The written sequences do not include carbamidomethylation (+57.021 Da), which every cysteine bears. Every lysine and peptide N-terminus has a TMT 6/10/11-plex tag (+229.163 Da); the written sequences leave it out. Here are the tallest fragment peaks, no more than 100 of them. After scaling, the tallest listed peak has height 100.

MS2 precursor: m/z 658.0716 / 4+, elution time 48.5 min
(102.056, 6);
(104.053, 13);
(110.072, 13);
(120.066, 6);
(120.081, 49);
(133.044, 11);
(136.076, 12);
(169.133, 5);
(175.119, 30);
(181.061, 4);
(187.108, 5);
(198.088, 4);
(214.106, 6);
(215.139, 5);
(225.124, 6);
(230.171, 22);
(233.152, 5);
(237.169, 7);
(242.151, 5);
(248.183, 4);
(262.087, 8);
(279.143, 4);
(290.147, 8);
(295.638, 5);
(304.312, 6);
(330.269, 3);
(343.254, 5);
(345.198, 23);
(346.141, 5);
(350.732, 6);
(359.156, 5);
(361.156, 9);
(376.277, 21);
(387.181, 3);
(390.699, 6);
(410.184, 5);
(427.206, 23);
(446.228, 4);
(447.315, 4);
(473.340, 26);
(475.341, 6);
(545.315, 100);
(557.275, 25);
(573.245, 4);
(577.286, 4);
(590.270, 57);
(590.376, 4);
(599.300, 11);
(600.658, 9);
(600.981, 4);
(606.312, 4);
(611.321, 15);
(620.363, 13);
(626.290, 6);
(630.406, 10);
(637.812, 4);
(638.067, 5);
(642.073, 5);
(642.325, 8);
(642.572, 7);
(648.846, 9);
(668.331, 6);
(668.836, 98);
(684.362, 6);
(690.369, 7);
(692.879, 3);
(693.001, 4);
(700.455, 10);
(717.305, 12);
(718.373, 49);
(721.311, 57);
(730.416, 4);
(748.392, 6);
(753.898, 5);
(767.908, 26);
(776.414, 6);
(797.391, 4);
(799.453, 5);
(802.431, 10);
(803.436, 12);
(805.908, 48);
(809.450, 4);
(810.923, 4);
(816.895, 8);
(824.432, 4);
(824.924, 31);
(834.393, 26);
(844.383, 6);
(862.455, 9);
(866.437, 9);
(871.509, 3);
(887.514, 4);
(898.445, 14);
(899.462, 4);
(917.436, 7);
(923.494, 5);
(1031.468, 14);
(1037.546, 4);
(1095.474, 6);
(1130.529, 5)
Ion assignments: y1 at 175.119 | y2 at 290.147 | y3 at 427.206 | y3(2+) at 214.106 | y4 at 590.270 | y4(2+) at 295.638 | y5 at 721.311 | y5(2+) at 361.156 | y6 at 834.393 | y8 at 1095.474 | b1 at 345.198 | b3 at 557.275 | b4 at 717.305 | b6(2+) at 611.321 | b7(2+) at 668.836 | b8(2+) at 718.373 | b9(2+) at 767.908 | b10(2+) at 824.924 | b11(2+) at 898.445 | y3-17 at 410.184 | y4-17 at 573.245 | y7-64 at 917.436 | parent-64(4+) at 642.073 | int. NM[+15.9949] at 262.087 | int. FKD at 620.363 | imm. M at 104.053 | imm. H at 110.072 | imm. F at 120.081 | imm. C(cam) at 133.044 | imm. Y at 136.076 | whole tag at 230.171 | parent-64(4+) M+1 at 642.325 | parent-64(4+) M+2 at 642.572
Proposed sequence: DPDCFKDVVNM[+15.9949]LMYHDR (0.99)
Modifications: oxidation on M11
Chemical formula: C108[13C]8H179N27[15N]2O34S3
Mass error: +1.2 ppm
Protein: Glycogen phosphorylase, brain form (Pygb, P53534)
Protein's organism: Rattus norvegicus

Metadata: The origin of the sample is Rattus norvegicus. Experimental condition: material: adenohypophysis; multiplexed conditions: negative control and GnRH (gonadorelin) treated. The enzyme used for digestion was trypsin. Instrument: Q Exactive HF, HCD.